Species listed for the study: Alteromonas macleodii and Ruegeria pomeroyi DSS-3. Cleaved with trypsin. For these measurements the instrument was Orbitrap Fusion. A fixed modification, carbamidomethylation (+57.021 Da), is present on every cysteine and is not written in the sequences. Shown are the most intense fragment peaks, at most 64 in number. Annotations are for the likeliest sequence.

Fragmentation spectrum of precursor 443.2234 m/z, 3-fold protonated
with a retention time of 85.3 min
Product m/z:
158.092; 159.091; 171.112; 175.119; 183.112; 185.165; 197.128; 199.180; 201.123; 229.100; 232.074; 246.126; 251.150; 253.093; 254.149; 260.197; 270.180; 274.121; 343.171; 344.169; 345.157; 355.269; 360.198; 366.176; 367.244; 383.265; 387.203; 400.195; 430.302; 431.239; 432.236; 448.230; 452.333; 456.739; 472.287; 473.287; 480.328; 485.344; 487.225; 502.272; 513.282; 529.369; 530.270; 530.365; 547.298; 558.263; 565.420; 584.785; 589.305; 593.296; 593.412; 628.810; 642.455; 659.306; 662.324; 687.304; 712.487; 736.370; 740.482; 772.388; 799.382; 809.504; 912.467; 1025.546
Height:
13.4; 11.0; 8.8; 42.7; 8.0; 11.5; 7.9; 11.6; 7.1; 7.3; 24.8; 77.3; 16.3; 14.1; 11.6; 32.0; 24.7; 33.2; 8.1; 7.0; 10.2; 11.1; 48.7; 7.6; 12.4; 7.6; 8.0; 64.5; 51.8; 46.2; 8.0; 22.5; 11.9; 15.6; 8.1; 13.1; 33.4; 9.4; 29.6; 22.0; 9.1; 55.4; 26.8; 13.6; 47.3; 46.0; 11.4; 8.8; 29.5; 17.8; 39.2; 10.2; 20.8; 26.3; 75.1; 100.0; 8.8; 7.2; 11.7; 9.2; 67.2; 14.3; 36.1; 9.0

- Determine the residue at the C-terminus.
  Arginine, symbol R.

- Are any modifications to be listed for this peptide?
  No, none to report.

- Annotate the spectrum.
  175.119: y1, 448.230: y3, 547.298: y4, 662.324: y5, 799.382: y6, 400.195: y6++, 912.467: y7, 456.739: y7++, 1025.546: y8, 513.282: y8++, 593.296: y9++, 628.810: y10++, 158.092: y1-NH3, 344.169: y2-NH3, 530.270: y4-NH3, 584.785: y9-NH3++, 345.157: ACL internal, 366.176: LHD internal, 387.203: CLL internal, 159.091: imm W

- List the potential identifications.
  {"AACLLHDVSWR": "99%"}
Likely also present: RPLILFSAAGGAR/3 at m/z 443.60, with 360.198: y4, 367.244: b3, 431.239: y5, 480.328: b4, 502.272: y6, 589.305: y7, 593.412: b5, 736.370: y8, 740.482: b6